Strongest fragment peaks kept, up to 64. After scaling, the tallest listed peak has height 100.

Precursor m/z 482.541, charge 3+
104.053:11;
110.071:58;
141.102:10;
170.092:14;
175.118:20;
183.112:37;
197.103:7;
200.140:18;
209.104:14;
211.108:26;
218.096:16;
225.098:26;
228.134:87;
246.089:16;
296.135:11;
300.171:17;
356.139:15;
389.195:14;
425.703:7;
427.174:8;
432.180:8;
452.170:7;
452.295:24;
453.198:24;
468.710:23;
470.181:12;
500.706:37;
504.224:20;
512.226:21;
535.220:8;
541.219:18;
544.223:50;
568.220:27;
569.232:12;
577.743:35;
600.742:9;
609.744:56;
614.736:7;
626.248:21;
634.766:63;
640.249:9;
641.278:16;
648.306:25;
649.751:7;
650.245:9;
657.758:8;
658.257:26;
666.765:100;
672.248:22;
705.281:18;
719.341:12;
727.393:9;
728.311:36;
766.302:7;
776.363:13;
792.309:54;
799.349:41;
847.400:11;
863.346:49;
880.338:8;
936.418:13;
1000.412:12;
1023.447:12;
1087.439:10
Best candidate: INMSHASHDM[+15.9949]MR (prob. 0.50) / INMSHASHDMM[+15.9949]R (prob. 0.45)
Precursor neutral mass: 1444.601 Da
Fragment ions (top candidate):
104.053  Imm-M
110.071  Imm-H
175.118  y1+
197.103  int SH-CO
200.140  a2+
209.104  int HA
211.108  b2-NH3+
218.096  int NM-CO
225.098  int SH
228.134  b2+
246.089  int NM
296.135  int SHA
356.139  int MSH
389.195  y3-CH4SO+
427.174  int MSHA
432.180  y7++
453.198  y3+
468.710  y8-CH4SO++
470.181  int NMSH
500.706  y8++
504.224  y4-CH4SO+
512.226  y9-CH4SO++
535.220  y9-H2O++
544.223  y9++
568.220  y4+
577.743  y10-CH4SO++
600.742  y10-H2O++
609.744  y10++
634.766  y11-CH4SO++
641.278  y5-CH4SO+
657.758  y11-H2O++
658.257  y11-NH3++
666.765  y11++
705.281  y5+
728.311  y6-CH4SO+
792.309  y6+
799.349  y7-CH4SO+
863.346  y7+
1000.412  y8+
1023.447  y9-CH4SO+
1087.439  y9+
Probable second peptide in the scan: RVPVM[+15.9949]AGAGSNNTR, 3+, precursor 482.58. Ions: b4+ 452.295, y6+ 648.306, y7+ 719.341, b7+ 727.393, y8+ 776.363, y9+ 847.400

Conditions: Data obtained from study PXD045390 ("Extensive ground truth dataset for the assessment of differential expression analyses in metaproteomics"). Protein digestion was performed with trypsin. Measured on Orbitrap Exploris 480 (HCD).